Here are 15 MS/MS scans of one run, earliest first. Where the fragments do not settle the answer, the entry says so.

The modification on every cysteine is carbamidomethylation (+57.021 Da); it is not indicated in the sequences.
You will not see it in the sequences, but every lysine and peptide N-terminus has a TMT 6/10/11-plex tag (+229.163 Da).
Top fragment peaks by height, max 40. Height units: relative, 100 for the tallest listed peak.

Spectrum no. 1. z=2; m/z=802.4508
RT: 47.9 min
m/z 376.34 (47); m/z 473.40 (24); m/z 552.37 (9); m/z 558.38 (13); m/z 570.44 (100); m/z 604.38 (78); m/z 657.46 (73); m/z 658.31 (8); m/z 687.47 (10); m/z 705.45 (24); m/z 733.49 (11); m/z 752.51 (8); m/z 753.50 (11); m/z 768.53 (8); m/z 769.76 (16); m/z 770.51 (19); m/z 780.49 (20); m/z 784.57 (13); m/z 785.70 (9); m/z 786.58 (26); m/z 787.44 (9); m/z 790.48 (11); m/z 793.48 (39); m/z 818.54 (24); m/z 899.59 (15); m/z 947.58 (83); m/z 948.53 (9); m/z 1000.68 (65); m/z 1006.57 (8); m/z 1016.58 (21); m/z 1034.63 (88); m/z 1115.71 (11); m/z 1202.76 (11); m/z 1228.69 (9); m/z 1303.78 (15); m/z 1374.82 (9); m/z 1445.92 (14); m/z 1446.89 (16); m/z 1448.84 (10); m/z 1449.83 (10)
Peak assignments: 376.34 [y1] | 473.40 [y2] | 552.37 [y3-H2O] | 558.38 [y8^2+] | 570.44 [y3] | 604.38 [b4] | 657.46 [y4] | 658.31 [y4 isotope] | 687.47 [b5-H2O] | 705.45 [b5] | 768.53 [y5-H2O] | 786.58 [y5] | 787.44 [y5 isotope] | 793.48 [precursor-H2O^2+] | 818.54 [b6] | 899.59 [y6] | 947.58 [b7] | 948.53 [b7 isotope] | 1000.68 [y7] | 1006.57 [a8] | 1016.58 [b8-H2O] | 1034.63 [b8] | 1115.71 [y8] | 1202.76 [y9] | 1228.69 [b10] | 1303.78 [y10]
Best hit: ATSDTLESPPK (high, 99%)
Precursor mass error: +0.0 ppm
Measured neutral mass: 1602.887 Da
Order not shown by the fragments: none

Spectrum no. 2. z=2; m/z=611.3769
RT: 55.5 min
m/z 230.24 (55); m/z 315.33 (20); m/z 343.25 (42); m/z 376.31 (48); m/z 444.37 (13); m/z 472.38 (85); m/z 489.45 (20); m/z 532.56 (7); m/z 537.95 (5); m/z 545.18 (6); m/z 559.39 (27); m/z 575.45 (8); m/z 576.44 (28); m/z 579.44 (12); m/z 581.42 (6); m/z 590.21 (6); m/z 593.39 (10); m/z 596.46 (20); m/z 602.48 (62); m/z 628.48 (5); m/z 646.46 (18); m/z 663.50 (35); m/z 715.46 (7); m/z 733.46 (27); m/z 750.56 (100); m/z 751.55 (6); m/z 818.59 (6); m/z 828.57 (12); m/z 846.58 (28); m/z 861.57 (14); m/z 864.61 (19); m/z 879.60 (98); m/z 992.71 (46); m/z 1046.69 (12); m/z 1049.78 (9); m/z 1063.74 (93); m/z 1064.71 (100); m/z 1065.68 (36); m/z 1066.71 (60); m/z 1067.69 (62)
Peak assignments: 315.33 [a1] | 343.25 [b1] | 376.31 [y1] | 444.37 [a2] | 472.38 [b2] | 489.45 [y2] | 559.39 [b3] | 576.44 [y3] | 602.48 [precursor-H2O^2+] | 628.48 [b4-H2O] | 646.46 [b4] | 663.50 [y4] | 715.46 [b5-H2O] | 733.46 [b5] | 750.56 [y5] | 751.55 [y5 isotope] | 818.59 [a6] | 828.57 [b6-H2O] | 846.58 [b6] | 861.57 [y6-H2O] | 879.60 [y6]
Best hit: LESSSLK (fairly high, 95%); else IESSSLK (very low, 5%)
Precursor mass error: +0.9 ppm
Measured neutral mass: 1220.739 Da
Order not shown by the fragments: none

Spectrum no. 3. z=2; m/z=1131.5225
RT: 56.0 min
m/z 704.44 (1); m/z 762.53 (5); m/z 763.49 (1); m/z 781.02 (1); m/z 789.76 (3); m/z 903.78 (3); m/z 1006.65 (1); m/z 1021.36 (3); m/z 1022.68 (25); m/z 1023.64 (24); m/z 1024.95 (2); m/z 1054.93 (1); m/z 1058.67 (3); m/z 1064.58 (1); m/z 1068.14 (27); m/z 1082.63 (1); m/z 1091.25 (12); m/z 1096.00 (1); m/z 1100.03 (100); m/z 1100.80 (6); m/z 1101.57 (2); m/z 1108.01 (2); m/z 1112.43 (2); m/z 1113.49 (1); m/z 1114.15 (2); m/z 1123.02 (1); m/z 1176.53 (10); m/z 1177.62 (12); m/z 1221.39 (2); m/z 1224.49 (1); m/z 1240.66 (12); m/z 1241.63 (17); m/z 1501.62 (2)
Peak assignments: 762.53 [y6] | 763.49 [y6 isotope] | 1022.68 [y8] | 1176.53 [y10-H2O] | 1177.62 [y10-NH3] | 1240.66 [b11]
Best hit: M(ox)GGGGAM(ox)NMGDPYGSGGQK (very low, 25%); else M(ox)GGGGAMNM(ox)GDPYGSGGQK (very low, 20%); else MGGGGAM(ox)NM(ox)GDPYGSGGQK (very low, 15%)
Measured neutral mass: 2261.030 Da

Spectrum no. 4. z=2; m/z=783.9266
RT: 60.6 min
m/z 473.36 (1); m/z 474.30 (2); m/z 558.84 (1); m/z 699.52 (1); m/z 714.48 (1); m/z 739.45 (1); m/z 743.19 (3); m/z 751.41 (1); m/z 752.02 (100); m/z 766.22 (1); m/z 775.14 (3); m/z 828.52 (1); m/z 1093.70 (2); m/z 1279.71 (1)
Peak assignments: 473.36 [b2] | 699.52 [b4] | 775.14 [precursor-H2O^2+] | 828.52 [b5]
Best hit: NELLESEM(ox)K (fairly high, 90%)
Precursor mass error: +0.6 ppm
Measured neutral mass: 1565.839 Da
Order not shown by the fragments: N1-E2, S6-K9

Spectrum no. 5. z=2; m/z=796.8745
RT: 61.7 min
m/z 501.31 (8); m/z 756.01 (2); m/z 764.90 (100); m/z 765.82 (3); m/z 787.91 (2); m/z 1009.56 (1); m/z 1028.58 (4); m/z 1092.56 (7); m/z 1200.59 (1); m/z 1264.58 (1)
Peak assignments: 501.31 [b3] | 787.91 [precursor-H2O^2+] | 1092.56 [y9] | 1264.58 [y11]
Best hit: VGDGMNAYM(ox)AYR (very low, 35%); else VGDGM(ox)NAYMAYR (very low, 25%)
Measured neutral mass: 1591.734 Da

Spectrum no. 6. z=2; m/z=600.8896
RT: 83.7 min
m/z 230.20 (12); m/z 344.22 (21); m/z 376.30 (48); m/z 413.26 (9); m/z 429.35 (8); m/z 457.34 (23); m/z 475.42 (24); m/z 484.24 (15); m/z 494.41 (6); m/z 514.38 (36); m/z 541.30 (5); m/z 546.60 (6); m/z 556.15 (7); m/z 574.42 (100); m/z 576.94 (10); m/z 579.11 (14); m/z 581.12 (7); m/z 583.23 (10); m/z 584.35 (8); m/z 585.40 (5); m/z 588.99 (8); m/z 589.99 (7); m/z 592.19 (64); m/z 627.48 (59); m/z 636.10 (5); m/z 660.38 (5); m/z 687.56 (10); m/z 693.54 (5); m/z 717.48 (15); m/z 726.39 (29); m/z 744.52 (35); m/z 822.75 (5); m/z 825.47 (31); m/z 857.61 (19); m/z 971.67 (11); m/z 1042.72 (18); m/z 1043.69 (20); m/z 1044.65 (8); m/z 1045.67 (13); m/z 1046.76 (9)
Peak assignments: 344.22 [b1] | 376.30 [y1] | 457.34 [b2] | 514.38 [b3] | 574.42 [y3] | 592.19 [precursor-H2O^2+] | 627.48 [b4] | 687.56 [y4] | 744.52 [y5] | 825.47 [b6] | 857.61 [y6]
Best hit: NLGLPTK (high, 99%)
Precursor mass error: +0.2 ppm
Measured neutral mass: 1199.765 Da
Order not shown by the fragments: P5-T6

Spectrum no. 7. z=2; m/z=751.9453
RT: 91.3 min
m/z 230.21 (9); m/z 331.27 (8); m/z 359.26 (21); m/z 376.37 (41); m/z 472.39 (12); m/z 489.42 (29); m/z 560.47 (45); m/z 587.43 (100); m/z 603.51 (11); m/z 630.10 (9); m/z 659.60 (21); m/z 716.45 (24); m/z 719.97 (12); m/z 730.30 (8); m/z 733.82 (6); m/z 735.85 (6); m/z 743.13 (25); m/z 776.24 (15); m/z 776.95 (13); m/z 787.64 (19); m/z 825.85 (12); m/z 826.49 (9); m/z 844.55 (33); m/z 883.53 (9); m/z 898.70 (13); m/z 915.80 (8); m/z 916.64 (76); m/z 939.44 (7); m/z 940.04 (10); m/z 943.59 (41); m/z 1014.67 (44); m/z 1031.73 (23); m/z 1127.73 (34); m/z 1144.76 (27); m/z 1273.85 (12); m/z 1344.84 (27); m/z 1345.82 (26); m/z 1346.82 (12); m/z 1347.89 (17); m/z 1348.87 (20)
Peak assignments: 331.27 [a1] | 359.26 [b1] | 376.37 [y1] | 472.39 [b2] | 489.42 [y2] | 560.47 [y3] | 587.43 [b3] | 659.60 [y4] | 716.45 [b4] | 743.13 [precursor-H2O^2+] | 787.64 [y5] | 826.49 [b5-H2O] | 844.55 [b5] | 898.70 [y6-H2O] | 916.64 [y6] | 943.59 [b6] | 1014.67 [b7] | 1031.73 [y7] | 1127.73 [b8] | 1144.76 [y8]
Best hit: ELDEQVALK (high, 99%)
Precursor mass error: +0.2 ppm
Measured neutral mass: 1501.876 Da
Order not shown by the fragments: none

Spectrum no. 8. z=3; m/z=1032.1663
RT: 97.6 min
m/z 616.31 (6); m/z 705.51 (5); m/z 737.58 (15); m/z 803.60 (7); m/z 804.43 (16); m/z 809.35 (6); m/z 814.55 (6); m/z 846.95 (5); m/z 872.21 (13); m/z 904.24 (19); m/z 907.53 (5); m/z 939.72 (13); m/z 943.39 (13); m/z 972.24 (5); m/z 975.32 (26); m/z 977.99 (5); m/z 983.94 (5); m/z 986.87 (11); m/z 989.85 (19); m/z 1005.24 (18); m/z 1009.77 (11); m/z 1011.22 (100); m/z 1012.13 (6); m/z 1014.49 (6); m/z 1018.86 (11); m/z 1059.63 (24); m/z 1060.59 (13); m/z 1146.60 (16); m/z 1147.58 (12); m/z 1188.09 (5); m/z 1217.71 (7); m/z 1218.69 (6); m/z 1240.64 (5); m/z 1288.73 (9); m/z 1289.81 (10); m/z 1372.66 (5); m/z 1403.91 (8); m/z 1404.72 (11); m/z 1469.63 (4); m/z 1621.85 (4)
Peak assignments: 737.58 [b10^2+] | 803.60 [a3] | 814.55 [b3-NH3] | 904.24 [b13^2+] | 939.72 [b14^2+] | 975.32 [b15^2+] | 1009.77 [b16-H2O^2+] | 1018.86 [b16^2+] | 1059.63 [y9] | 1060.59 [y9 isotope] | 1146.60 [y10] | 1147.58 [y10 isotope] | 1217.71 [y11] | 1218.69 [y11 isotope] | 1288.73 [y12] | 1289.81 [b21^2+] | 1621.85 [y15]
Best hit: M(ox)KPPAACAGDM(ox)ADAASPCSVVNDLR (fairly high, 90%)
Precursor mass error: +0.4 ppm
Measured neutral mass: 3093.477 Da
Order not shown by the fragments: M1-D10, M11-D13, P17-V21, N22-R25

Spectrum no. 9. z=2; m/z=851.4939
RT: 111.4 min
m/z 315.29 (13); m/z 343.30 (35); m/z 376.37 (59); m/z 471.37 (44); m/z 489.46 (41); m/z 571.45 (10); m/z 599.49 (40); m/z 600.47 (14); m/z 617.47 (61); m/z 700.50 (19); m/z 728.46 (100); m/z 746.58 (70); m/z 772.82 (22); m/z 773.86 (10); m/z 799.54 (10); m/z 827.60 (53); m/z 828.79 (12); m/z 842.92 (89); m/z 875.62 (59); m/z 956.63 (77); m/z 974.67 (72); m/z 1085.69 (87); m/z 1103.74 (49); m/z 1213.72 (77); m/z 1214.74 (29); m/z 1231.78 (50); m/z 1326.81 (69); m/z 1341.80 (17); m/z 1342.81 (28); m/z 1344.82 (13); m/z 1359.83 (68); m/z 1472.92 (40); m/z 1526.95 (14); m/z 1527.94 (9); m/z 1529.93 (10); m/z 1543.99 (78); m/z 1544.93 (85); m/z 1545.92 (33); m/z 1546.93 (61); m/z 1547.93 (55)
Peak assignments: 315.29 [a1] | 343.30 [b1] | 376.37 [y1] | 471.37 [b2] | 489.46 [y2] | 571.45 [a3] | 599.49 [b3] | 617.47 [y3] | 700.50 [a4] | 728.46 [b4] | 746.58 [y4] | 799.54 [a5] | 827.60 [b5] | 828.79 [b5 isotope] | 842.92 [precursor-H2O^2+] | 875.62 [y5] | 956.63 [b6] | 974.67 [y6] | 1085.69 [b7] | 1103.74 [y7] | 1213.72 [b8] | 1231.78 [y8] | 1326.81 [b9] | 1341.80 [y9-H2O] | 1342.81 [y9-NH3] | 1359.83 [y9]
Best hit: LQQEVEEQLK (high, 99%)
Precursor mass error: +1.1 ppm
Measured neutral mass: 1700.973 Da
Order not shown by the fragments: none

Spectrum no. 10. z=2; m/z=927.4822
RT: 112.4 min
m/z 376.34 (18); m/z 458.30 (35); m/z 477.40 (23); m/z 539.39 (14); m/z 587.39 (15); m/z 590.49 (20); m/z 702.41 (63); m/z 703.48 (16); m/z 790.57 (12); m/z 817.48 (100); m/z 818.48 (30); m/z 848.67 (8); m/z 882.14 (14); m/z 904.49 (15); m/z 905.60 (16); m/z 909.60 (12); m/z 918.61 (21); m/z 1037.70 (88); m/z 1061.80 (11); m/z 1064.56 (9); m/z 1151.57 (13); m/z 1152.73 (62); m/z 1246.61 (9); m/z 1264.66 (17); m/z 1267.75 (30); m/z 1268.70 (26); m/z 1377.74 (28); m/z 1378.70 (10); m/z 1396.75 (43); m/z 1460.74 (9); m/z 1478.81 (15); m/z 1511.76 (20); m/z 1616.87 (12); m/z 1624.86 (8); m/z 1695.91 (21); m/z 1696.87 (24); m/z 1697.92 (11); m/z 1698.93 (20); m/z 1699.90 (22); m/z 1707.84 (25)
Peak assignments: 376.34 [y1] | 458.30 [b2] | 477.40 [y2] | 587.39 [b3] | 590.49 [y3] | 702.41 [b4] | 790.57 [y5] | 817.48 [b5] | 818.48 [b5 isotope] | 904.49 [b6] | 918.61 [precursor-H2O^2+] | 1037.70 [y7] | 1064.56 [b7] | 1151.57 [b8] | 1152.73 [y8] | 1246.61 [b9-H2O] | 1264.66 [b9] | 1267.75 [y9] | 1268.70 [y9 isotope] | 1377.74 [b10] | 1378.70 [b10 isotope] | 1396.75 [y10] | 1460.74 [b11-H2O] | 1478.81 [b11] | 1511.76 [y11]
Best hit: LDEDDSCSLLTK (high, 99%)
Precursor mass error: +0.2 ppm
Measured neutral mass: 1852.950 Da
Order not shown by the fragments: none

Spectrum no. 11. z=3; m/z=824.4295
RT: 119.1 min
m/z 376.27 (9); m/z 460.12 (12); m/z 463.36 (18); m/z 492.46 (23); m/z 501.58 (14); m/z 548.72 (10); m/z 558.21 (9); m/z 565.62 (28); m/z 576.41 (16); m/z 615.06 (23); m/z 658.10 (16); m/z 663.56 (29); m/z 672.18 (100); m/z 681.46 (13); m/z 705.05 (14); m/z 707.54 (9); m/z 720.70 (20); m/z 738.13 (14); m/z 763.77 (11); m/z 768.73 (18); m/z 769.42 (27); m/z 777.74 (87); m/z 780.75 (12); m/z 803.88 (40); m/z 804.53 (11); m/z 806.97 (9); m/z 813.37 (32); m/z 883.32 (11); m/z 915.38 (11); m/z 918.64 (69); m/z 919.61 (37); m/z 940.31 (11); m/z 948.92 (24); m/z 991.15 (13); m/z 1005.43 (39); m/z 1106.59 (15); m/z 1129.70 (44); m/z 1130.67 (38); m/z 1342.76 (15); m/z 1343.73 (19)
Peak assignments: 376.27 [y1] | 460.12 [y6^2+] | 463.36 [y2] | 492.46 [b2 or b7-H2O^2+] | 501.58 [b7^2+] | 558.21 [b8^2+] | 565.62 [y8^2+] | 576.41 [y3] | 615.06 [b9^2+] | 672.18 [b10^2+] | 707.54 [y4] | 720.70 [b11^2+] | 777.74 [b12^2+] | 804.53 [y5-NH3] | 883.32 [b14^2+] | 918.64 [y6] | 919.61 [y6 isotope] | 948.92 [b15^2+] | 1005.43 [b16^2+] | 1129.70 [y8] | 1130.67 [y8 isotope] | 1342.76 [b10]
Best hit: FDVGHESINNPNPNMLSK (high, 99%)
Precursor mass error: -0.6 ppm
Measured neutral mass: 2470.267 Da
Order not shown by the fragments: F1-S7, P13-N14

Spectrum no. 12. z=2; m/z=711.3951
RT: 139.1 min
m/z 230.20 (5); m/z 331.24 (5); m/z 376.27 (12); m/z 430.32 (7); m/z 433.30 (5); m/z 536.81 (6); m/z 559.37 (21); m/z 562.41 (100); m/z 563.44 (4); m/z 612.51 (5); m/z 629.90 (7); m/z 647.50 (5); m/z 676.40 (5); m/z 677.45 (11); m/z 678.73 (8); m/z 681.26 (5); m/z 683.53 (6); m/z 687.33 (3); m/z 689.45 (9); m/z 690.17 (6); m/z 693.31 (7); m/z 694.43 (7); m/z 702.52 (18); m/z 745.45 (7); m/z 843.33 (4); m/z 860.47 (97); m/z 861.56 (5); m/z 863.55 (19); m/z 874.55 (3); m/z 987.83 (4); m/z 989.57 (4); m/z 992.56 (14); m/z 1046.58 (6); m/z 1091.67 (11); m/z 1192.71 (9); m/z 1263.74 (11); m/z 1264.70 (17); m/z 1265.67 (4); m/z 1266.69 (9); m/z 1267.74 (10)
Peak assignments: 331.24 [b1] | 376.27 [y1] | 430.32 [b2] | 559.37 [b3] | 562.41 [y2] | 563.44 [y2 isotope] | 677.45 [y3] | 702.52 [precursor-H2O^2+] | 745.45 [b4] | 860.47 [b5] | 861.56 [b5 isotope] | 863.55 [y4] | 992.56 [y5] | 1046.58 [b6] | 1091.67 [y6]
Best hit: TVEWDWK (high, 99%)
Precursor mass error: +0.0 ppm
Measured neutral mass: 1420.776 Da
Order not shown by the fragments: none

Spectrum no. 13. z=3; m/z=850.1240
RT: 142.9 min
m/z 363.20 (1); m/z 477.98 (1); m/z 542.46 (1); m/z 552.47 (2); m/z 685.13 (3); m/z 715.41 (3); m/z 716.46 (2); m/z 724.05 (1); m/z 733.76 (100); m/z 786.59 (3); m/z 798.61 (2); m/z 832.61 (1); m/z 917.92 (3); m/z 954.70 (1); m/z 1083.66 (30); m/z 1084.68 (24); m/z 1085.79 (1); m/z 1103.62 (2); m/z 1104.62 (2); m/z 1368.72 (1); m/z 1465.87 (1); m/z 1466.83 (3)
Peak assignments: 552.47 [y8^2+] | 685.13 [y11^2+] | 733.76 [y12^2+] | 917.92 [y16^2+] | 954.70 [b8] | 1083.66 [b9] | 1084.68 [b9 isotope] | 1103.62 [y8] | 1368.72 [y11] | 1465.87 [y12]
Best hit: DLGSLPAAEPPPAPESGLEDK (fairly high, 90%)
Precursor mass error: +1.1 ppm
Measured neutral mass: 2547.350 Da
Order not shown by the fragments: D1-L5, P6-A8, P11-A13, P14-K21

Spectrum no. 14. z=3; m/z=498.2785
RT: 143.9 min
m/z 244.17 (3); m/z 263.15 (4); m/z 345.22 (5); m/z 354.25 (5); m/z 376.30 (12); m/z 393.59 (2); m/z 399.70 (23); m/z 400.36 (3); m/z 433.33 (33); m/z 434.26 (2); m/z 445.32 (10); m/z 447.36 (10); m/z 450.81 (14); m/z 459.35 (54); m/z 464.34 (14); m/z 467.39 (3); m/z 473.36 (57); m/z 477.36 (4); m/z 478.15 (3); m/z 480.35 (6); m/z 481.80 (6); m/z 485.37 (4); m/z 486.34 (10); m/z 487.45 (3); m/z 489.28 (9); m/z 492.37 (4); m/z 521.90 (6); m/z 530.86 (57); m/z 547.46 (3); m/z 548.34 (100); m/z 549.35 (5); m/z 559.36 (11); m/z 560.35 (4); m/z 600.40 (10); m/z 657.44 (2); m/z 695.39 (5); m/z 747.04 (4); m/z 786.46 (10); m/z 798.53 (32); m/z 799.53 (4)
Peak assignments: 354.25 [y4^2+] | 376.30 [y1] | 433.33 [y2] | 434.26 [y2 isotope] | 459.35 [b2] | 467.39 [y6^2+] | 530.86 [b7^2+] | 547.46 [y3] | 559.36 [b8^2+] | 786.46 [b5]
Best hit: NDTLLCNGK (high, 99%)
Precursor mass error: +1.0 ppm
Measured neutral mass: 1491.814 Da
Order not shown by the fragments: N1-D2

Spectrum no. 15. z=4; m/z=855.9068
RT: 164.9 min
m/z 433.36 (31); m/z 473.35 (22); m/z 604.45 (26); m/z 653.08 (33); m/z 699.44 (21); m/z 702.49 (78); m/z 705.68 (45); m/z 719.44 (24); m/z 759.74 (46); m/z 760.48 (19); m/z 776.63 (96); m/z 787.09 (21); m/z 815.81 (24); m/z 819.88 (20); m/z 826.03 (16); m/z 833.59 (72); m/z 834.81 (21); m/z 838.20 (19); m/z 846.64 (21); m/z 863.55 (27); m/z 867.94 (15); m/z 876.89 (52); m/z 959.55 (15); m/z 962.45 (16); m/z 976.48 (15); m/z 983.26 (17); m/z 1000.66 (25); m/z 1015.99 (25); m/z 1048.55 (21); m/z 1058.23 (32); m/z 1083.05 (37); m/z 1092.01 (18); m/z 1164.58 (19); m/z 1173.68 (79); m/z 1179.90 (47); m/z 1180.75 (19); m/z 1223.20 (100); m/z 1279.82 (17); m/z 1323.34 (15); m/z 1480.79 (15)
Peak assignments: 433.36 [y2] | 473.35 [b7^2+] | 604.45 [y4] | 653.08 [b10^2+] | 702.49 [b11^2+ or y5-NH3] | 719.44 [y5] | 759.74 [b12^2+] | 776.63 [y6] | 826.03 [y14-H2O^2+] | 833.59 [b13^2+] | 863.55 [y7] | 867.94 [b14-H2O^2+] | 876.89 [b14^2+] | 959.55 [y8-NH3] | 976.48 [y8] | 983.26 [b16^2+] | 1000.66 [y17-H2O^2+] | 1048.55 [b17^2+] | 1083.05 [b18-H2O^2+] | 1092.01 [b18^2+] | 1164.58 [b19-H2O^2+] | 1173.68 [b19^2+] | 1223.20 [b20^2+] | 1279.82 [b21^2+] | 1323.34 [b22^2+]
Best hit: GHMVAGYACQVDFSPDMSYVISGDGNGK (high, 99%)
Precursor mass error: -0.3 ppm
Measured neutral mass: 3419.598 Da
Order not shown by the fragments: G1-Y7, A8-Q10, V11-D12, P15-D16, G25-N26, G27-K28

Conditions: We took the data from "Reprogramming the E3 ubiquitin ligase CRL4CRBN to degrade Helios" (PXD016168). The sample is from Homo sapiens. Digest: trypsin. These are CID spectra acquired on Orbitrap Fusion Lumos. Low-resolution MS/MS; allow 0.5 m/z on fragment masses.